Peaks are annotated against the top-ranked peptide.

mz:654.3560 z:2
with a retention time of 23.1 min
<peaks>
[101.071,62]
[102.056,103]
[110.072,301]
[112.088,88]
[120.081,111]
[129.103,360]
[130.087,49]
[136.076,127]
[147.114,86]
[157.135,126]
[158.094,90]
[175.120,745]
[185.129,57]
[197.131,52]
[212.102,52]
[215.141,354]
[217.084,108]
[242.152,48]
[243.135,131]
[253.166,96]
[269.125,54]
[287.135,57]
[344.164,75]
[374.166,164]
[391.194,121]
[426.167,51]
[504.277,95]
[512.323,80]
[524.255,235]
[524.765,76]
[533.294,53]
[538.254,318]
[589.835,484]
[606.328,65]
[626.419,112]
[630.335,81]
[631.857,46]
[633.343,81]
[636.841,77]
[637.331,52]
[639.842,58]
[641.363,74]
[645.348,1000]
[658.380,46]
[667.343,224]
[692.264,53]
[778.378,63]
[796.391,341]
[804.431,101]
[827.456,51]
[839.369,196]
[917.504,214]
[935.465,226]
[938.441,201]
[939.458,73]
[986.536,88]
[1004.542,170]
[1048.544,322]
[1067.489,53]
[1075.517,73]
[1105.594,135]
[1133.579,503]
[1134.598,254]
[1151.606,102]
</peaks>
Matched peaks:
| m/z | ion |
|---|---|
| 175.120 | y1 +R |
| 391.194 | y3 +SE |
| 504.277 | y4 +L |
| 667.343 | y5 +Y |
| 796.391 | y6 +E |
| 533.294 | y8++ +LR |
| 589.835 | y9++ +I |
| 243.135 | b2 +EI |
| 512.323 | b4 +LR |
| 641.363 | b5 +E |
| 804.431 | b6 +Y |
| 917.504 | b7 +L |
| 1004.542 | b8 +S |
| 1133.579 | b9 +E |
| 158.094 | y1-NH3 |
| 287.135 | y2-NH3 |
| 374.166 | y3-NH3 |
| 778.378 | y6-H2O |
| 935.465 | y7-NH3 |
| 1048.544 | y8-NH3 |
| 524.765 | y8-NH3++ |
| 986.536 | b8-H2O |
| 102.056 | a1 |
| 215.141 | a2 |
| 1105.594 | a9 |
| 645.348 | precursor-H2O++ |
| 217.084 | internal SE |
| 112.088 | imm(R-NH3) |
| 136.076 | imm(Y) |
Peptide matches:
1) EILREYLSER (prob. 99%)
Modified residues: none
Chemical formula: C57H94N16O19
Calculated mass: 1306.6881 Da
Precursor error: +7.1 ppm
Share of listed intensity explained: 62%
Bond coverage: 8 of 9
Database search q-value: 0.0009
Precursor neutral mass: 1306.697 Da
Order not fixed by the main ion series: L3-R4

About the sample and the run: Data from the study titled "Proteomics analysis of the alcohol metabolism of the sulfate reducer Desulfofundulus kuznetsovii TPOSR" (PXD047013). The sample material stems from Desulfofundulus sp. TPOSR. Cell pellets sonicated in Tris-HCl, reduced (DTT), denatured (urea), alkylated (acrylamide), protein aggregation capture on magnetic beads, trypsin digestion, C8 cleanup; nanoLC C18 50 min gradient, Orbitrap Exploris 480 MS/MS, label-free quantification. Sample details: strain: TPOSR (DSM 110707); genome: GCF_011393055.1; material: cells; treatment: methanol (20 mM) as electron donor; time: mid-exponential phase. Proteolysis: trypsin. Acquisition details: instrument Orbitrap Exploris 480, fragmentation HCD.